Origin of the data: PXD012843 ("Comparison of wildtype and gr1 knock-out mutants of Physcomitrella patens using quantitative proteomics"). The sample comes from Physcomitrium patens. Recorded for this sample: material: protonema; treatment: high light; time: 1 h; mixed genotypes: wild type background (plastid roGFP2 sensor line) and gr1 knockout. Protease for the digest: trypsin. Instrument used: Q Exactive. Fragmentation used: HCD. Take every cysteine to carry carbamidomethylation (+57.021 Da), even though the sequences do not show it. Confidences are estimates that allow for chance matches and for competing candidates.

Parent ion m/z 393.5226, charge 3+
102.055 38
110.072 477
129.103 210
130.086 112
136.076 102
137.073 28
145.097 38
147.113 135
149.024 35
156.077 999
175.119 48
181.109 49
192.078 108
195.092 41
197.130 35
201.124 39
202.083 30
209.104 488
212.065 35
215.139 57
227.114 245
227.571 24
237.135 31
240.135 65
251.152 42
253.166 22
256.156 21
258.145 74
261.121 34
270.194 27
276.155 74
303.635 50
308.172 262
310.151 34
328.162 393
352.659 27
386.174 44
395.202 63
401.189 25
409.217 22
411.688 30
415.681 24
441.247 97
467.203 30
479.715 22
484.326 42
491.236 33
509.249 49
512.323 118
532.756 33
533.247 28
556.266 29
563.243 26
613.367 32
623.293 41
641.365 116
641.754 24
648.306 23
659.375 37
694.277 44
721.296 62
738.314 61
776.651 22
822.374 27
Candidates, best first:
1) AHVSNNDITAH	0.99
PTMs: none
Calculated mass: 1177.5476 Da
Precursor neutral mass: 1177.546 Da
Termini: one end was not made by the enzyme
Order taken from the database: A1-H2
Annotation: 156.077 y1; 209.104 b2; 110.072 imm H; 328.162 y3; 308.172 b3; 227.114 y2; 441.247 y4; 395.202 b4; 721.296 b7-NH3; 738.314 b7; 215.139 IT internal; 303.635 b6-NH3²⁺; 181.109 a2; 509.249 b5; 623.293 b6; 197.130 IT-H2O internal; 310.151 y3-H2O; 491.236 b5-H2O; 237.135 HV internal; 202.083 SN internal; 556.266 y5